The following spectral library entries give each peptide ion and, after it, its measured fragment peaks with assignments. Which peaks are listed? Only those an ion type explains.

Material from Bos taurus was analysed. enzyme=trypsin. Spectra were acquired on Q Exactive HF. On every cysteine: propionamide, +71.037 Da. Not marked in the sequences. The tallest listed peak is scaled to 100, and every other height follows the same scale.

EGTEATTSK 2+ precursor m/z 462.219
m/z 74.061: 50 <imm. T>
m/z 84.045: 22 <imm. E-H2O>
m/z 102.055: 69 <a1>
m/z 129.102: 21 <y1-H2O>
m/z 130.086: 11 <y1-NH3>
m/z 147.113: 33 <y1>
m/z 159.076: 13 <a2>
m/z 169.060: 41 <b2-H2O>
m/z 203.102: 17 <internal-TT>
m/z 231.097: 26 <internal-TE>
m/z 234.145: 51 <y2>
m/z 270.108: 25 <b3-H2O>
m/z 335.192: 40 <y3>
m/z 360.184: 15 <y7-H2O++>
m/z 436.240: 78 <y4>
m/z 507.275: 100 <y5>
m/z 618.312: 19 <y6-H2O>
m/z 636.317: 31 <y6>
Posterior probability: 0.99

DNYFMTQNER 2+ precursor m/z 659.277
m/z 102.055: 16 <imm. E>
m/z 120.081: 22 <imm. F>
m/z 136.076: 90 <imm. Y>
m/z 175.120: 21 <y1>
m/z 212.066: 10 <b2-H2O>
m/z 230.077: 100 <b2>
m/z 393.139: 33 <b3>
m/z 546.262: 19 <y4>
m/z 647.307: 56 <y5>
m/z 778.350: 91 <y6>
m/z 925.418: 61 <y7>
Posterior probability: 0.99

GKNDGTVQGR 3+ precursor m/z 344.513
m/z 72.081: 100 <imm. V>
m/z 74.061: 12 <imm. T>
m/z 84.045: 13 <imm. Q-NH3>
m/z 84.081: 45 <imm. K-NH3>
m/z 87.056: 5 <imm. N>
m/z 101.071: 10 <imm. Q>
m/z 112.087: 5 <imm. R-NH3>
m/z 158.093: 8 <y1-NH3>
m/z 175.119: 32 <y1>
m/z 186.124: 6 <b2>
m/z 232.140: 27 <y2>
m/z 336.666: 13 <b7++>
m/z 342.188: 6 <y3-H2O>
m/z 360.199: 59 <y3>
m/z 459.266: 15 <y4>
m/z 555.252: 10 <b6-H2O>
m/z 573.263: 5 <b6>
Posterior probability: 0.99